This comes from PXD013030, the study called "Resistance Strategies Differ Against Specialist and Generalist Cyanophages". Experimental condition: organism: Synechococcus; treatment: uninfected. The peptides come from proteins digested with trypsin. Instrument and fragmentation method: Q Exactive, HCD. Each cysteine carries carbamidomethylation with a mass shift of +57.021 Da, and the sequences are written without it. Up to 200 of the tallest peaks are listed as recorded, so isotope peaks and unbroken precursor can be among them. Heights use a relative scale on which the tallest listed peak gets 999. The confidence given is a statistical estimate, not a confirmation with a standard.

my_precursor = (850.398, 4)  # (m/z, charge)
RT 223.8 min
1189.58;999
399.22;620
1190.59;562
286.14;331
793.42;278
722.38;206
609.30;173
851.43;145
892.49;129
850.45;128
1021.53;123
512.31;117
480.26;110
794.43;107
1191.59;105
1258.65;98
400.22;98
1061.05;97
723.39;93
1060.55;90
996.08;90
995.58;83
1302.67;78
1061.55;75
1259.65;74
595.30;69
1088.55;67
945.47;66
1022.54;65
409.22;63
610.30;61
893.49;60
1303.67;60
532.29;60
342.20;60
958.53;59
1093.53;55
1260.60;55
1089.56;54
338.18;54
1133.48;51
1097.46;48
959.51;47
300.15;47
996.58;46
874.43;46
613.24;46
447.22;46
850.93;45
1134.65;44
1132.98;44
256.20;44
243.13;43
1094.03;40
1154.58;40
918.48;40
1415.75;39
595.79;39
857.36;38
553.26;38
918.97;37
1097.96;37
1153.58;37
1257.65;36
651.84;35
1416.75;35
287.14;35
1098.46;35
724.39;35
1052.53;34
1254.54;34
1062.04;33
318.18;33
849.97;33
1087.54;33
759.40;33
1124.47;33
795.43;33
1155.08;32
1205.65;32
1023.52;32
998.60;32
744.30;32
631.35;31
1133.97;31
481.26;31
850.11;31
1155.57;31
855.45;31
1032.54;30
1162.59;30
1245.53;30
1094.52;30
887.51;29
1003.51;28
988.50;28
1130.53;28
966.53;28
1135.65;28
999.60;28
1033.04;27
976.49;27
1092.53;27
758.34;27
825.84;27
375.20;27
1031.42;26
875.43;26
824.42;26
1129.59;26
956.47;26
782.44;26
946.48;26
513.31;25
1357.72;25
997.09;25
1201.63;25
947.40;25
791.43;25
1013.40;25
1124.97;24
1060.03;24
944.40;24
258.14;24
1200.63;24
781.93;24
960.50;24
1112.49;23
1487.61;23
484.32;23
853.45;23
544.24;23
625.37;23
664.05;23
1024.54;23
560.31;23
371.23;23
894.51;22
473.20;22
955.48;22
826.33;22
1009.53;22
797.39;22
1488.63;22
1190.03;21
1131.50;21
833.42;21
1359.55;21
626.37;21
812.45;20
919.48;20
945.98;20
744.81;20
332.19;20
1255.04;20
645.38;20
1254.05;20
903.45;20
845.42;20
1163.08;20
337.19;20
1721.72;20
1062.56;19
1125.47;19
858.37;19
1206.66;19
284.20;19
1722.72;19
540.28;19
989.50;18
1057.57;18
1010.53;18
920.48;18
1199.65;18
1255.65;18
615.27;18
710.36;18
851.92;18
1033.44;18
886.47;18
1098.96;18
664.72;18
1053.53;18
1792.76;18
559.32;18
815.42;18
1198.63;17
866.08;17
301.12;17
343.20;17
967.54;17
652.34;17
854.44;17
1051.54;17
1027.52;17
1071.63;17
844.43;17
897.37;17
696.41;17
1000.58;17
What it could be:
1. VHSECPFSSVNDQYAATGNEALEVAIEAAYR: 99%
Modifications: only the fixed ones
Monoisotopic mass: 3397.5521 Da
Matched intensity: 27%
Bond coverage: 20 of 30
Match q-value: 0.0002
Fragment ions: y7 (793.42), y6 (722.38), y5 (609.30), y8 (892.49), y9 (1021.53), y4 (480.26), y7 isotope (794.43), y6 isotope (723.39), y9 isotope (1022.54), y3 (409.22), y5 isotope (610.30), y8 isotope (893.49), int. LEV (342.20), y2 (338.18), b21^2+ isotope (1133.48), b20^2+ (1097.46), int. EVA (300.15), b5 (613.24), b21^2+ (1132.98), b7 (857.36), b20^2+ isotope (1097.96), b20^2+ 2nd isotope (1098.46), y6 2nd isotope (724.39), b21-NH3^2+ (1124.47), y7 2nd isotope (795.43), y11 (1205.65), b13^2+ (744.30), b21^2+ 2nd isotope (1133.97), y4 isotope (481.26), b23-NH3^2+ (1245.53), y9-H2O (1003.51), b14^2+ (825.84), b9 (1031.42), y18^2+ (956.47), b17^2+ (947.40), b9-H2O (1013.40), b21-NH3^2+ isotope (1124.97), b8 (944.40), b10-H2O (1112.49), b13 (1487.61), b14^2+ isotope (826.33), b13 isotope (1488.63), b12 (1359.55), b13^2+ isotope (744.81), b23^2+ (1254.05), b15 (1721.72), b21-NH3^2+ 2nd isotope (1125.47), b7 isotope (858.37), y11 isotope (1206.66), int. VAI (284.20), b15 isotope (1722.72), b20^2+ 3rd isotope (1098.96), b16 (1792.76), int. GNE (301.12)